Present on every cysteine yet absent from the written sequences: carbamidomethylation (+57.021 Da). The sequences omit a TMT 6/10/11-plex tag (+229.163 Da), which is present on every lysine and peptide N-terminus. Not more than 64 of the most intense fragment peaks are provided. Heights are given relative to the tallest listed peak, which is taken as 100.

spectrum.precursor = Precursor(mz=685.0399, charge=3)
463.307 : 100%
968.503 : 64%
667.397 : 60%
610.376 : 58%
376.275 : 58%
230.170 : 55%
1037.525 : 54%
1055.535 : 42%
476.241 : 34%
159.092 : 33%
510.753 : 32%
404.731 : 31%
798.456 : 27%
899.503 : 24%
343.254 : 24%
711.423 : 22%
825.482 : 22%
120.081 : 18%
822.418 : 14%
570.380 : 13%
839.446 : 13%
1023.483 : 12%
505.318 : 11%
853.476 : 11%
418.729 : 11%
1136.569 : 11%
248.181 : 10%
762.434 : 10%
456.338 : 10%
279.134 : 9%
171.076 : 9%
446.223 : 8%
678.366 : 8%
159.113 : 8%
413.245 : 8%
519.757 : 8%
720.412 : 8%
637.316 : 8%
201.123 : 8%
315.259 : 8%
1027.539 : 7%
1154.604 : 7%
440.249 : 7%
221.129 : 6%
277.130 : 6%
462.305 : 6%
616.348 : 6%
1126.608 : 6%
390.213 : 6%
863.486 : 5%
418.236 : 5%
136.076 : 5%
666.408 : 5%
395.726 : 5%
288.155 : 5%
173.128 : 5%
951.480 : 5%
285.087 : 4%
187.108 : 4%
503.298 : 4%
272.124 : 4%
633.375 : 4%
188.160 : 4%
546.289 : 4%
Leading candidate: LLD[Dehydrated]NWDSVTSTFSK
Probability: 85%
Runners-up: none of these (15%)
Elemental formula: C88[13C]8H147N19[15N]2O28 | Monoisotopic mass: 2052.0934 Da | Matched intensity: 68% | Backbone bonds with an ion: 12 of 13 | Protein match: Apolipoprotein A-I (APOA1, P02647) | Position in protein: 70-83 | Species: Homo sapiens | Neutral mass: 2052.098 Da | Order not fixed by the main ion series: D3-N4
Explained peaks:
120.081: immonium F
159.092: immonium W
159.113: int. SV-CO
173.128: int. VT-CO
187.108: int. SV
201.123: int. VT
230.170: tag ion
288.155: int. SVT
315.259: a1
343.254: b1
376.275: y1
456.338: b2
463.307: y2
610.376: y3
667.397: b4
711.423: y4
798.456: y5
825.482: a5
853.476: b5
899.503: y6
951.480: b6-NH3
968.503: b6
1027.539: a7
1037.525: b7-H2O
1055.535: b7
1126.608: a8
1154.604: b8

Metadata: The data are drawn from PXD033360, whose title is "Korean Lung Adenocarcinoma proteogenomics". Sample organism: Homo sapiens. Conditions of this sample: material: lung tissue; clinical group: never-smoker lung adenocarcinoma without EGFR or ALK alteration; extract: tryptic peptides, high-pH reversed-phase fraction, global proteome; fraction: 15. Digestion enzyme: trypsin. Fragmentation: HCD; instrument: Q Exactive.